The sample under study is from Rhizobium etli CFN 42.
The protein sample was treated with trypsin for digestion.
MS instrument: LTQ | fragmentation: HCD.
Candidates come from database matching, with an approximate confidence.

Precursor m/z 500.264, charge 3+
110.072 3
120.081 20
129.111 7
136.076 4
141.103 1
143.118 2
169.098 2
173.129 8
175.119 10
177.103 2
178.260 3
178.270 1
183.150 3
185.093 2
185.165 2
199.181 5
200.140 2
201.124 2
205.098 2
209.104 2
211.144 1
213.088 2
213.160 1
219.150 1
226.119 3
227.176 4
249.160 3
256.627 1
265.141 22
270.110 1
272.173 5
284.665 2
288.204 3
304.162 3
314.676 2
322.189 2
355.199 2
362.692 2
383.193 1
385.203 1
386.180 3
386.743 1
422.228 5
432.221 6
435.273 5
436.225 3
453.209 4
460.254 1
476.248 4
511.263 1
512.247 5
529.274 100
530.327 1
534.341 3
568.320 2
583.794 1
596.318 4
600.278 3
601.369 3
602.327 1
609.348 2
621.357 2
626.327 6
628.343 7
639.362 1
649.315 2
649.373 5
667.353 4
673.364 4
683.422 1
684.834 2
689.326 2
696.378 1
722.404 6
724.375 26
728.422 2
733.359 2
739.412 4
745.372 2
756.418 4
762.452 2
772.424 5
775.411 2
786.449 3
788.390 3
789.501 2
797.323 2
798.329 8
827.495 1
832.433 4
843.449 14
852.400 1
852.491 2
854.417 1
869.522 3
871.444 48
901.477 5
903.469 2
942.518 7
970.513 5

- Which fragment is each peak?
    175.119 y1 +R
  304.162 y2 +E
  432.221 y3 +Q
  529.274 y4 +P
  265.141 y4 2+
  628.343 y5 +V
  314.676 y5 2+
  775.411 y6 +F
  832.433 y7 +G
  903.469 y8 +A
  386.180 b3 +DNR
  596.318 b5 +PI
  667.353 b6 +A
  724.375 b7 +G
  362.692 b7 2+
  871.444 b8 +F
  436.225 b8 2+
  970.513 b9 +V
  511.263 y4-H2O
  512.247 y4-NH3
  256.627 y4-NH3 2+
  854.417 b8-NH3
  568.320 a5
  639.362 a6
  696.378 a7
  843.449 a8
  942.518 a9
  177.103 int GF-CO
  183.150 int PI-CO
  205.098 int GF
  211.144 int PI
  226.119 int PQ
  120.081 immonium F

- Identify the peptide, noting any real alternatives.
  DNRPIAGFVPQER (confident)

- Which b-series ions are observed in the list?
  b3, b5, b6, b7, b8 and b9.